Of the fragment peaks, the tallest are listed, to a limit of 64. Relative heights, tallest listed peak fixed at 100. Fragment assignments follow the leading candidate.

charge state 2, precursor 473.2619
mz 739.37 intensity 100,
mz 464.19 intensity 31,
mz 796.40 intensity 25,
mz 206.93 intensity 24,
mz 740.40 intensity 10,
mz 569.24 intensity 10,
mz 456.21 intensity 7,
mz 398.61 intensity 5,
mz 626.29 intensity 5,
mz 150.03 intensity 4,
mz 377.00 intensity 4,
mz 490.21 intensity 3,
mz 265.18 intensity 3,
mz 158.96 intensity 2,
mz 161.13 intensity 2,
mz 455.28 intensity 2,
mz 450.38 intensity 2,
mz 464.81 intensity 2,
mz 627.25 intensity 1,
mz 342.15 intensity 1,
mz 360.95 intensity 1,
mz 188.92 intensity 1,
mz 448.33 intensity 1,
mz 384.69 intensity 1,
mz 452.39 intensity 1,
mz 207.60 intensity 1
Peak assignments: y1 +M at 150.03, y2 +G at 206.93, y4 +GI at 377.00, y5 +L at 490.21, b4 at 456.21, b5 +L at 569.24, b6 +G at 626.29, b7 +I at 739.37, b8 +G at 796.40, b8²⁺ at 398.61, prec-H2O²⁺ at 464.19, b6 iso1 at 627.25, b7 iso1 at 740.40
Interpretation: RLGELGIGM
Posterior probability: 0.99
Alternative assignments: none found
Modified residues: none
Calculated mass: 944.5113 Da
Intensity explained: 92%
Bond coverage: 5 of 8
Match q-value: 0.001
Precursor neutral mass: 944.509 Da
Cleavage: one end was not made by the enzyme

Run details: Species in the dataset: Halobacterium salinarum and Homo sapiens. Conditions of this sample: strain: NRC-1; material: gas vesicle-depleted cell lysate; medium: complex Halobacterium medium with trace metals (CM+). Enzymatic digestion was performed using trypsin. Run on LTQ Orbitrap, fragmented with CID. Low-resolution MS/MS; allow 0.5 m/z on fragment masses.